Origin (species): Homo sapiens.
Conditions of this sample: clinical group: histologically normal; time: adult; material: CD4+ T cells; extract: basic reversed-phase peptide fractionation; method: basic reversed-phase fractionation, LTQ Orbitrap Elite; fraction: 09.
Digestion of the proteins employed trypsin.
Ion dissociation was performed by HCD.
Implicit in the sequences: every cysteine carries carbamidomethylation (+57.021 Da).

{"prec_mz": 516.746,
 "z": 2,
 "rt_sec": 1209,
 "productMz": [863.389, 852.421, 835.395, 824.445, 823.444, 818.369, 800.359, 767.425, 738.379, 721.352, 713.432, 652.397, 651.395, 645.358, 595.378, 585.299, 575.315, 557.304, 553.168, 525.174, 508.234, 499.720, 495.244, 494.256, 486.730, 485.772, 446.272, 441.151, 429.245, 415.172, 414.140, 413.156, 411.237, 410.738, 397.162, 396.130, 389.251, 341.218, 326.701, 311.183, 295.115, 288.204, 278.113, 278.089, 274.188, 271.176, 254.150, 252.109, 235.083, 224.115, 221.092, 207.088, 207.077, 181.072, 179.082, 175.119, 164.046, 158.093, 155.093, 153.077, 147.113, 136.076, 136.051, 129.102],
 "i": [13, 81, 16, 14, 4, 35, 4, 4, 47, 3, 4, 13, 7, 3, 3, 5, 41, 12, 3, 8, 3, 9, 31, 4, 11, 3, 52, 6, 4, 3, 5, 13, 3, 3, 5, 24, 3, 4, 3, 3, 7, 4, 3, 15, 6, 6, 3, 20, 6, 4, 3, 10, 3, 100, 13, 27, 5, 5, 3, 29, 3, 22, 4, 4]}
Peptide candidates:
1) [Carbamyl]-HNYEGTLR 0.99
Formula: C43H65N15O15
Bond coverage: 7 of 7
Peak annotations: 136.076 -> imm Y, 153.077 -> a1, 158.093 -> y1-17, 175.119 -> y1, 181.072 -> b1, 271.176 -> y2-17, 278.089 -> b2-17, 278.113 -> int NY, 288.204 -> y2, 295.115 -> b2, 389.251 -> y3, 429.245 -> y4-17, 441.151 -> b3-17, 446.272 -> y4, 508.234 -> precursor-17^2, 557.304 -> y5-18, 575.315 -> y5, 721.352 -> y6-17, 738.379 -> y6, 835.395 -> y7-17, 852.421 -> y7